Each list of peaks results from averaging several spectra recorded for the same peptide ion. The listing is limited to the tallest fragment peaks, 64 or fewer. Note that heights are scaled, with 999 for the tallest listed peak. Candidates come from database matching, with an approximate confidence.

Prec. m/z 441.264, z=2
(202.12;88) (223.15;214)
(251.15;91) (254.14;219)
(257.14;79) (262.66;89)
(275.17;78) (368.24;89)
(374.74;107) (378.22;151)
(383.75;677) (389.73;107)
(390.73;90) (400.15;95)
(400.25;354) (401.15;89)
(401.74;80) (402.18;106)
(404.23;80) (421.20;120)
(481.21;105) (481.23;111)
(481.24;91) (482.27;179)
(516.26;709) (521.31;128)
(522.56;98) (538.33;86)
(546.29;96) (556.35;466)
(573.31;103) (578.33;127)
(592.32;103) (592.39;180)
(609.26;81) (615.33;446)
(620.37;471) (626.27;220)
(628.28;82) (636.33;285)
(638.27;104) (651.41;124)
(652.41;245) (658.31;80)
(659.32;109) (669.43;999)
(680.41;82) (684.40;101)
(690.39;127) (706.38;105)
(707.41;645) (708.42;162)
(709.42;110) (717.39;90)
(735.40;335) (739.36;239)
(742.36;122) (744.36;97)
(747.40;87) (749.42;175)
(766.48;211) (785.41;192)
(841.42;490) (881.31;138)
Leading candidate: DPLRPGVK [confident, 99%]
PTMs: none
Share of listed intensity explained: 45%
Stretches of unproven order: P5-G6
Annotated peaks: 400.25 y(4), 556.35 y(5), 669.43 y(6), 766.48 y(7), 383.75 y(7)^2, 482.27 b(4), 636.33 b(6), 735.40 b(7), 652.41 y(6)-17, 717.39 b(7)-18, 707.41 a(7), 254.14 int(PGV), 521.31 int(PLRPG), 620.37 int(PLRPGV), 708.42 a(7) 13C, 709.42 a(7) 13C2

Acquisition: Sample: Zea mays. Precursor fragmentation: CID.